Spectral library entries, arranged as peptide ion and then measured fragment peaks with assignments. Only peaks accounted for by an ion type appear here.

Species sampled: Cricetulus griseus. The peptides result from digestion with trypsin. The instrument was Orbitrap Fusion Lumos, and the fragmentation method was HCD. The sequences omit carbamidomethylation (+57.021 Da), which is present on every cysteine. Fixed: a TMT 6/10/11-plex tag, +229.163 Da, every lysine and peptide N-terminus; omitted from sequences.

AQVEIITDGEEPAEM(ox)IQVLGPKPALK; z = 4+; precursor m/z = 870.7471
* 141.102 Th, 9 PA-CO internal
* 169.097 Th, 14 PA internal
* 187.071 Th, 8 GE internal
* 217.082 Th, 8 TD internal
* 230.170 Th, 87 whole tag
* 242.150 Th, 7 IQ internal
* 274.103 Th, 9 TDG internal
* 298.140 Th, 17 EPA internal
* 301.208 Th, 10 b1
* 376.276 Th, 46 y1
* 429.266 Th, 20 b2
* 445.175 Th, 19 PAEM(ox) internal
* 489.360 Th, 12 y2
* 512.340 Th, 11 GPK internal
* 528.335 Th, 22 b3
* 556.384 Th, 24 y6 2+
* 558.260 Th, 7 PAEM(ox)I internal
* 584.895 Th, 36 y7 2+
* 625.423 Th, 7 LGPK internal
* 641.437 Th, 32 y8 2+
* 657.377 Th, 100 b4
* 657.449 Th, 47 y4
* 686.318 Th, 9 PAEM(ox)IQ internal
* 690.971 Th, 14 y9 2+
* 742.466 Th, 9 a5
* 746.489 Th, 7 y10-NH3 2+
* 755.000 Th, 14 y10 2+
* 755.502 Th, 16 y10 2+ 13C
* 770.461 Th, 82 b5
* 811.541 Th, 7 y11 2+
* 812.044 Th, 10 y11 2+ 13C
* 883.545 Th, 44 b6
* 984.592 Th, 10 b7
* 1099.618 Th, 18 b8
* 1111.760 Th, 13 y6
* 1156.638 Th, 7 b9
* 1168.781 Th, 32 y7
* 1281.864 Th, 15 y8
* 1285.680 Th, 13 b10
* 1414.727 Th, 16 b11
Confidence in the match: 99%

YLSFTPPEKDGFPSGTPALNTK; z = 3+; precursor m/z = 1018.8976
* 120.081 Th, 4 imm(F)
* 169.097 Th, 4 PA internal
* 230.170 Th, 100 whole tag
* 282.181 Th, 3 PAL internal
* 324.155 Th, 3 PPE internal
* 343.162 Th, 3 PSGT internal
* 365.240 Th, 23 a1
* 376.277 Th, 19 y1
* 393.234 Th, 48 b1
* 396.224 Th, 3 PALN internal
* 477.324 Th, 19 y2
* 506.319 Th, 29 b2
* 565.356 Th, 6 a3
* 574.340 Th, 3 y3-NH3
* 575.340 Th, 8 b3-H2O
* 591.367 Th, 24 y3
* 593.350 Th, 42 b3
* 681.414 Th, 4 PPEK internal
* 699.389 Th, 4 PEKD internal
* 704.451 Th, 16 y4
* 712.424 Th, 17 a4
* 722.408 Th, 12 b4-H2O
* 740.419 Th, 31 b4
* 775.489 Th, 5 y5
* 796.441 Th, 20 PPEKD internal
* 813.472 Th, 14 a5
* 818.954 Th, 12 b10 2+
* 823.457 Th, 8 b5-H2O
* 841.467 Th, 38 b5
* 847.466 Th, 7 b11 2+
* 853.463 Th, 7 PPEKDG internal
* 855.518 Th, 4 y6-NH3
* 872.541 Th, 44 y6
* 903.478 Th, 4 PEKDGF internal
* 920.999 Th, 6 b12 2+
* 946.039 Th, 4 y14 2+
* 973.592 Th, 3 y7
* 1030.611 Th, 6 y8
* 1107.613 Th, 9 y17 2+
* 1117.642 Th, 4 y9
* 1196.684 Th, 4 y10-H2O
* 1214.695 Th, 23 y10
* 1418.786 Th, 11 y12
Confidence in the match: 99%

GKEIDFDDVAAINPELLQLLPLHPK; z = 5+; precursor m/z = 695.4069
* 120.081 Th, 15 imm(F)
* 199.108 Th, 5 PE-CO internal
* 212.103 Th, 4 NP internal
* 227.103 Th, 14 PE internal
* 230.170 Th, 12 whole tag
* 242.150 Th, 9 LQ internal
* 305.698 Th, 7 y3 2+
* 340.188 Th, 11 PEL internal
* 341.146 Th, 3 NPE internal
* 348.204 Th, 5 PLH internal
* 355.235 Th, 10 LLQ internal
* 376.277 Th, 14 y1
* 410.766 Th, 9 y5 2+
* 443.792 Th, 3 b4 2+
* 453.271 Th, 4 PELL internal
* 473.329 Th, 79 y2
* 501.306 Th, 21 b5 2+
* 581.330 Th, 4 PELLQ internal
* 610.388 Th, 10 y3
* 632.354 Th, 11 b7 2+
* 632.855 Th, 12 b7 2+ 13C
* 689.867 Th, 91 b8 2+
* 690.368 Th, 100 b8 2+ 13C
* 739.401 Th, 33 b9 2+
* 739.903 Th, 42 b9 2+ 13C
* 774.920 Th, 41 b10 2+
* 775.421 Th, 55 b10 2+ 13C
* 810.438 Th, 26 b11 2+
* 810.940 Th, 40 b11 2+ 13C
* 820.525 Th, 35 y5
* 933.609 Th, 7 y6
* 1046.693 Th, 4 y7
Confidence in the match: 99%

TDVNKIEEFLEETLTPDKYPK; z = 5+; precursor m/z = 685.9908
* 120.081 Th, 16 imm(F)
* 187.145 Th, 4 TL-CO internal
* 213.087 Th, 5 PD internal
* 215.140 Th, 7 TL internal
* 230.171 Th, 19 whole tag
* 241.083 Th, 5 EE-H2O internal
* 243.135 Th, 5 IE internal
* 259.093 Th, 6 EE internal
* 376.277 Th, 6 y1
* 402.582 Th, 4 y6 3+
* 446.246 Th, 9 b2
* 473.330 Th, 36 y2
* 497.330 Th, 35 y4 2+
* 508.813 Th, 29 b5 2+
* 545.315 Th, 4 b3
* 554.844 Th, 6 y5 2+
* 565.355 Th, 23 b6 2+
* 570.347 Th, 5 PDK internal
* 603.370 Th, 100 y6 2+
* 629.876 Th, 32 b7 2+
* 636.394 Th, 6 y3
* 653.894 Th, 43 y7 2+
* 694.397 Th, 93 b8 2+
* 701.431 Th, 3 y8-H2O 2+
* 710.436 Th, 15 y8 2+
* 733.410 Th, 6 PDKY internal
* 751.955 Th, 4 y9-H2O 2+
* 760.960 Th, 13 y9 2+
* 767.931 Th, 73 b9 2+
* 816.476 Th, 5 y10-H2O 2+
* 824.474 Th, 33 b10 2+
* 880.998 Th, 5 y11-H2O 2+
* 888.996 Th, 31 b11 2+
* 953.517 Th, 16 b12 2+
* 995.035 Th, 18 b13-H2O 2+
* 1004.041 Th, 6 b13 2+
* 1205.731 Th, 5 y6
Confidence in the match: 99%